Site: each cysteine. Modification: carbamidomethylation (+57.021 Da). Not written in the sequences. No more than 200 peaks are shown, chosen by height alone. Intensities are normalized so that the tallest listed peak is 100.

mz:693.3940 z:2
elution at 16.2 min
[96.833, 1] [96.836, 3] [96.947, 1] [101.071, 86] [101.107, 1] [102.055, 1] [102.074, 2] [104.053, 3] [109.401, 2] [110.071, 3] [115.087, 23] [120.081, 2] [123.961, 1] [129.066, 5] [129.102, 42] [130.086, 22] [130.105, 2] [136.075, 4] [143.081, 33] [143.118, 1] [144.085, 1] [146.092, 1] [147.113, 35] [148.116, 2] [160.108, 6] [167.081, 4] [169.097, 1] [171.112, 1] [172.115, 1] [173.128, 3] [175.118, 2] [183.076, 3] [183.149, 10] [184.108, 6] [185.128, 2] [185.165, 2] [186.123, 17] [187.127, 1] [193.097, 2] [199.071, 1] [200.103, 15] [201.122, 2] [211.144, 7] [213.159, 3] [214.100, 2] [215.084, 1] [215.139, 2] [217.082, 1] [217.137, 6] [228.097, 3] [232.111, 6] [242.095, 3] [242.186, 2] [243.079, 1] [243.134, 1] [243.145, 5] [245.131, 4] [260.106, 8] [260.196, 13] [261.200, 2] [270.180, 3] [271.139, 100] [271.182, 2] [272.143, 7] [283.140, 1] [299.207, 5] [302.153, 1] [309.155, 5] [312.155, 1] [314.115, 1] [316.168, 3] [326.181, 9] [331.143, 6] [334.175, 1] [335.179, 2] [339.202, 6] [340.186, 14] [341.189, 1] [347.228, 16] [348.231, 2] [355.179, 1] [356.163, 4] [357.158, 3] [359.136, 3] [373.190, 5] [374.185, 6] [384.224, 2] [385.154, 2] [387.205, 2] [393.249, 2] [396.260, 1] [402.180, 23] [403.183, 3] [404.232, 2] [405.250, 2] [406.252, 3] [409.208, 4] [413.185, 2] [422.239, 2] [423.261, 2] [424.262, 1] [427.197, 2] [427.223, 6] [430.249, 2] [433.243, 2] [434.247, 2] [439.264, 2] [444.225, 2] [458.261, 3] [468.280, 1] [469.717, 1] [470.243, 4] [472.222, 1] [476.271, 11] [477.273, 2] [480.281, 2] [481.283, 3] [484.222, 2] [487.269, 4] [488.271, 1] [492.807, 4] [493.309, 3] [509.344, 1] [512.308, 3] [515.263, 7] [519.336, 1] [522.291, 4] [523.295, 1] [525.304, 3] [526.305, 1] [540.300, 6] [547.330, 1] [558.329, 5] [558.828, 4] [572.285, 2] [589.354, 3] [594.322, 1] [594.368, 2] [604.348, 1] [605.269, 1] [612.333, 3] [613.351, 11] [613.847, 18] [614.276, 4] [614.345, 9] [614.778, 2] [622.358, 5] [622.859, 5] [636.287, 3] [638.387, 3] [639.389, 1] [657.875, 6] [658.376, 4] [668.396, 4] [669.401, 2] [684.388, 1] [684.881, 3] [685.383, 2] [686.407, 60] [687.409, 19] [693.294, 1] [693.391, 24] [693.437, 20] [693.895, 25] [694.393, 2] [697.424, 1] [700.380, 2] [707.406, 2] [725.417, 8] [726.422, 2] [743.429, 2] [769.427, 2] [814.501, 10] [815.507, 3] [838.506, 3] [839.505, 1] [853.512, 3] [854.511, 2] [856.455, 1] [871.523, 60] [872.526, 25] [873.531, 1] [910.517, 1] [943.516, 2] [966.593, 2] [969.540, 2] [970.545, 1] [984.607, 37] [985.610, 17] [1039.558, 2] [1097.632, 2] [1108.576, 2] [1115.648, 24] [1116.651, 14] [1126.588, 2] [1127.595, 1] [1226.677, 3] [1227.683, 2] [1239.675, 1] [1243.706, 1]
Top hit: AAQMLGKPIESLK (confidence 99%)
Calculated mass: 1384.7748 Da
Matched intensity: 81%
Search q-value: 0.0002
Protein: Acetate kinase (ackA, O52594)
Protein positions: 191-203
Peak identities: 101.071 imm(Q), 101.107 imm(K), 102.055 imm(E), 102.074 imm(Q) iso1, 104.053 imm(M), 115.087 a2, 129.102 y1-H2O, 130.086 y1-NH3, 130.105 y1-H2O iso1, 143.081 b2, 143.118 internal LG-CO, 144.085 b2 iso1, 147.113 y1, 148.116 y1 iso1, 171.112 internal LG, 173.128 internal SL-CO, 183.149 internal PI-CO, 186.123 internal GK, 187.127 internal GK iso1, 199.071 internal ES-H2O, 200.103 internal AQ, 201.122 internal SL, 211.144 internal PI, 215.139 internal IE-CO, 217.082 internal ES, 217.137 internal ML-CO, 232.111 internal QM-CO, 242.186 y2-H2O, 243.134 internal IE, 243.145 a3, 245.131 internal ML, 260.106 internal QM, 260.196 y2, 261.200 y2 iso1, 271.139 b3, 272.143 b3 iso1, 299.207 internal LGK, 302.153 internal MLG, 331.143 internal AQM, 340.186 internal PIE, 341.189 internal PIE iso1, 347.228 y3, 348.231 y3 iso1, 373.190 internal QML, 374.185 a4, 385.154 b4-NH3, 396.260 internal LGKP, 402.180 b4, 403.183 b4 iso1, 430.249 internal MLGK, 444.225 internal AQML, 458.261 y4-H2O, 468.280 internal KPIE, 476.271 y4, 477.273 y4 iso1, 487.269 a5, 488.271 a5 iso1, 492.807 y9++, 493.309 y9++ iso1, 515.263 b5, 540.300 internal PIESL, 558.329 y10++, 558.828 y10++ iso1, 572.285 b6, 589.354 y5, 613.351 y11-H2O++, 613.847 y11-NH3++, 614.345 y11-NH3++ iso1, 622.358 y11++, 622.859 y11++ iso1, 657.875 y12++, 658.376 y12++ iso1, 668.396 y6-H2O, 669.401 y6-H2O iso1, 684.388 precursor-H2O++, 684.881 precursor-NH3++, 685.383 precursor-NH3++ iso1, 686.407 y6, 687.409 y6 iso1, 693.391 precursor++, 693.895 precursor++ iso1, 694.393 precursor++ iso2, 700.380 b7, 814.501 y7, 815.507 y7 iso1, 853.512 y8-H2O, 854.511 y8-H2O iso1, 871.523 y8, 872.526 y8 iso1, 873.531 y8 iso2, 910.517 b9, 966.593 y9-H2O, 984.607 y9, 985.610 y9 iso1, 1039.558 b10, 1097.632 y10-H2O, 1108.576 b11-H2O, 1115.648 y10, 1116.651 y10 iso1, 1126.588 b11, 1127.595 b11 iso1, 1226.677 y11-NH3, 1227.683 y11-NH3 iso1, 1239.675 b12, 1243.706 y11

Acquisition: Protein digestion was performed with trypsin. The mass spectrometer used was Q Exactive, with HCD as the fragmentation method.